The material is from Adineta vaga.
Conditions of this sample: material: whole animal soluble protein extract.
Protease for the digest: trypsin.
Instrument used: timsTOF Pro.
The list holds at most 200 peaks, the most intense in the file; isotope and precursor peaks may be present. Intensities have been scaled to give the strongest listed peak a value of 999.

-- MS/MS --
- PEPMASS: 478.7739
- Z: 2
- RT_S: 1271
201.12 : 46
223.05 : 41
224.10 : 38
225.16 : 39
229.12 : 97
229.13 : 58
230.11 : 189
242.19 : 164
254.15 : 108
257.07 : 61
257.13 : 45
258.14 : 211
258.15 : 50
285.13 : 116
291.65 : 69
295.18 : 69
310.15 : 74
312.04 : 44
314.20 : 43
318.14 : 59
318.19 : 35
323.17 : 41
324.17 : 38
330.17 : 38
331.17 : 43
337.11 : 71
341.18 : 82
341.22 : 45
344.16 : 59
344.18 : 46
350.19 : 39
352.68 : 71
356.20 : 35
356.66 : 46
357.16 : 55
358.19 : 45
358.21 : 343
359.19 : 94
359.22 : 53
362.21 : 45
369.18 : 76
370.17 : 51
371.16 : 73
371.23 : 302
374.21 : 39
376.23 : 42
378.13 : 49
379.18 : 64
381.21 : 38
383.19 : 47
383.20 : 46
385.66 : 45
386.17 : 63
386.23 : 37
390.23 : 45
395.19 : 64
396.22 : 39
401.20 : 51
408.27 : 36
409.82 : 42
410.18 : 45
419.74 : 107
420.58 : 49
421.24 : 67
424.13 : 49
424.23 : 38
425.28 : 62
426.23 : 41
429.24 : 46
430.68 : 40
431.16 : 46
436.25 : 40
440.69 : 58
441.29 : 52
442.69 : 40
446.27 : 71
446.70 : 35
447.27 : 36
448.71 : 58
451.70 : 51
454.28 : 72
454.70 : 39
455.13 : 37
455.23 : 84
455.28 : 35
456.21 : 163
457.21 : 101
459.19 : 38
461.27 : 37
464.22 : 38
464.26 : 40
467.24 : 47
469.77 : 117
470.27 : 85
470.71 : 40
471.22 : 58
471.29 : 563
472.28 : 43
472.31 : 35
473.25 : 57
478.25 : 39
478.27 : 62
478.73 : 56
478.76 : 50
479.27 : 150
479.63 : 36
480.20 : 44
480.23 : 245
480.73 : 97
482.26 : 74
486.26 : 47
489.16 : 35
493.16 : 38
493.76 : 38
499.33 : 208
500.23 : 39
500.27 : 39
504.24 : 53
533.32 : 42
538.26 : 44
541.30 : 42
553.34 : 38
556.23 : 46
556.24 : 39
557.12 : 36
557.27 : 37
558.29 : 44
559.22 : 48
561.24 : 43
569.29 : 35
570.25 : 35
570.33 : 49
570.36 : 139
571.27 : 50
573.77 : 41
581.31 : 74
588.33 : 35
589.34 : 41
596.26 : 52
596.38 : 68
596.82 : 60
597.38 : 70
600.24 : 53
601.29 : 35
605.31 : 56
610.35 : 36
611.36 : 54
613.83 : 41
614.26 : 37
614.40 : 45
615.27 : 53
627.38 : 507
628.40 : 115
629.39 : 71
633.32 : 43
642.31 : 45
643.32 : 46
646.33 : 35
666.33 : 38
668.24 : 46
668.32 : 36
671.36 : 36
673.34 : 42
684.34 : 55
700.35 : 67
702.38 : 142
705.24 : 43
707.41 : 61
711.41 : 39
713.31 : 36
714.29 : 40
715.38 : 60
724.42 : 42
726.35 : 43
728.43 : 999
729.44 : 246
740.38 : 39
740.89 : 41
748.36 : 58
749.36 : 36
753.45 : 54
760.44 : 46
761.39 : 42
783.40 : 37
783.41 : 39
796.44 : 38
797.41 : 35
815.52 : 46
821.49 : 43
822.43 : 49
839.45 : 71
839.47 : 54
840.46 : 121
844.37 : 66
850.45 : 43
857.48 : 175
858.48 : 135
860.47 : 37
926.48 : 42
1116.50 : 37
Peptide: VETGVLKPN
Confidence: secure
Formula: C42H73N11O14
Bond coverage: 7 of 8
Observed mass: 955.533 Da
Peptide ends: one end was not made by the enzyme
Order taken from the database: P8-N9
Fragment ions:
230.11 y2
358.21 y3
471.29 y4
570.36 y5
627.38 y6
314.20 y6^2+
728.43 y7
857.48 y8
429.24 y8^2+
229.12 b2
330.17 b3
486.26 b5
341.18 y3-NH3
553.34 y5-NH3
610.35 y6-NH3
711.41 y7-NH3
839.47 y8-H2O
840.46 y8-NH3
369.18 b4-H2O
201.12 a2
469.77 precursor-H2O^2+
258.14 int. TGV
371.23 int. TGVL
470.27 precursor-H2O^2+ 13C
729.44 y7 13C
858.48 y8 13C